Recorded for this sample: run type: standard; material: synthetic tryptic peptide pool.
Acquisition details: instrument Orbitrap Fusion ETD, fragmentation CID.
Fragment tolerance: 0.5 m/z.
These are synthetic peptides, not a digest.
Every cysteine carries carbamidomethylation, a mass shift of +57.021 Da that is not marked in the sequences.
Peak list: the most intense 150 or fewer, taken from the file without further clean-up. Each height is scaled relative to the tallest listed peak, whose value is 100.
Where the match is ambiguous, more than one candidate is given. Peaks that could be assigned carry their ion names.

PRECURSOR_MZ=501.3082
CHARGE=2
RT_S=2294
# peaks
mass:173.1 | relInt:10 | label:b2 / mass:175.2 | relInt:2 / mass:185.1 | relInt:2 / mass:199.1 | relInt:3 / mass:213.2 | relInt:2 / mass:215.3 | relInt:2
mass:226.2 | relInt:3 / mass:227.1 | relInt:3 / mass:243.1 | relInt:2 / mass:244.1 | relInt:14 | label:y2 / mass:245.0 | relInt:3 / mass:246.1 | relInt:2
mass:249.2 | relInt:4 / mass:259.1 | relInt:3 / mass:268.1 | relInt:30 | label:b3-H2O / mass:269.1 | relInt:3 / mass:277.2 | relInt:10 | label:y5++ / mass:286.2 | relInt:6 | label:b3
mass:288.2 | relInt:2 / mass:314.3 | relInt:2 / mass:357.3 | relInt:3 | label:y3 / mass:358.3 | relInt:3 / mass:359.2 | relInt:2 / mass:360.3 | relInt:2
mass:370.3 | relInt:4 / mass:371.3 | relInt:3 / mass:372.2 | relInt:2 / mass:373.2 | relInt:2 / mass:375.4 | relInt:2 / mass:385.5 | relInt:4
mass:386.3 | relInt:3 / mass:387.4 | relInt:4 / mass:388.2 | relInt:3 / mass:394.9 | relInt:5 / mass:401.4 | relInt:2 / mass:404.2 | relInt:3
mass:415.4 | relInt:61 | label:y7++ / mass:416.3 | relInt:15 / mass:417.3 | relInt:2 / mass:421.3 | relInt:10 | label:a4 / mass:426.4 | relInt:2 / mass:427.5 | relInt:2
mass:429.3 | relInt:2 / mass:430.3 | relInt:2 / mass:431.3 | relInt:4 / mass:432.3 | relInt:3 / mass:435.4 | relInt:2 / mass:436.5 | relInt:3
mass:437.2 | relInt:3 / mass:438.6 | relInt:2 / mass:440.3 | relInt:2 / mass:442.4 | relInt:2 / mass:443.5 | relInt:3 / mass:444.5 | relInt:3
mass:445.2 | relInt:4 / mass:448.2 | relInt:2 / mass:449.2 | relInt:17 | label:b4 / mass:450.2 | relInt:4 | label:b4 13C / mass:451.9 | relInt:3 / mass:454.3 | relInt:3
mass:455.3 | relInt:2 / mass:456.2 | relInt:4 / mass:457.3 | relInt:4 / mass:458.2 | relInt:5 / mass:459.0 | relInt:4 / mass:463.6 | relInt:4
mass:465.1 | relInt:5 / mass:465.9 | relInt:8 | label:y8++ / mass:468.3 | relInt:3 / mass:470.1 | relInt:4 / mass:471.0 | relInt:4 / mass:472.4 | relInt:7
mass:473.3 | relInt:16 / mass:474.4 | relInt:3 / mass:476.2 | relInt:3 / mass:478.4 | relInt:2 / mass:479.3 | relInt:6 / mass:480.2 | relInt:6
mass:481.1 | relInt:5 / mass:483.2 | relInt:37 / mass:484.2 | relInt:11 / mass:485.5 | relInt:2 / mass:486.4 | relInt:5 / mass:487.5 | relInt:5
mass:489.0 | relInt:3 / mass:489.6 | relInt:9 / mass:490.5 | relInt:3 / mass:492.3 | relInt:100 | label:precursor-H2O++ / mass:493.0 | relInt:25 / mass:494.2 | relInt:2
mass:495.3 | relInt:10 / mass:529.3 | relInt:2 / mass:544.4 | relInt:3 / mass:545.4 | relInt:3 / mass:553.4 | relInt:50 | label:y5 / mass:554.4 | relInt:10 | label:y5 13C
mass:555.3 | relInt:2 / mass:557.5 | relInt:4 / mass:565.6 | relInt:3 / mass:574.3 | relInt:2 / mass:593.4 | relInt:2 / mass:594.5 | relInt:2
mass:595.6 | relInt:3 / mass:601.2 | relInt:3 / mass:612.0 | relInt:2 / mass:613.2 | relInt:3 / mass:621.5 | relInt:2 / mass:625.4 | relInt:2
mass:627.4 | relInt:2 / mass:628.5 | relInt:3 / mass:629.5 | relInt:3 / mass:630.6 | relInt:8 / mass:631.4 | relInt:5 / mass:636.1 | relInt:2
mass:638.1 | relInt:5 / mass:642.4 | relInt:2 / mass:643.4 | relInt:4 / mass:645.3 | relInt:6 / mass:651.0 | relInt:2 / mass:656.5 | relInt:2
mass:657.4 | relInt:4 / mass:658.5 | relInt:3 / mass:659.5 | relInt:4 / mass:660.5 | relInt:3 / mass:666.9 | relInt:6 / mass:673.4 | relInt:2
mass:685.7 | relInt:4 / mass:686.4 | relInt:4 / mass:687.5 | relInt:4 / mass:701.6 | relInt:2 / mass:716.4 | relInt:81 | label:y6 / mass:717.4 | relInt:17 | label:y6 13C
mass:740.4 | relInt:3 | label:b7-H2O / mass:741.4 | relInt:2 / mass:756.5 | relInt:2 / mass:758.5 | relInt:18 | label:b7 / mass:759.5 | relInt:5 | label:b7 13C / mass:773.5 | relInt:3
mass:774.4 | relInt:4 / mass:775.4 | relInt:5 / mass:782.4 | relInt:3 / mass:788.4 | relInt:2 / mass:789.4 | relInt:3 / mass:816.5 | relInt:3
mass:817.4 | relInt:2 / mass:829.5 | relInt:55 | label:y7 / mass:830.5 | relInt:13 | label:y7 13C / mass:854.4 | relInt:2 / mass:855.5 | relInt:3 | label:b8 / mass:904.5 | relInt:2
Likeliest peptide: ATIYPVLPK [99%]
Modifications: none | Monoisotopic mass: 1000.5957 Da | Error: +6.1 ppm | Share of listed intensity explained: 51% | Bonds covered: 7 of 8 | Measured neutral mass: 1000.602 Da | Peptide ends: one end was not made by the enzyme | Order taken from the database: P5-V6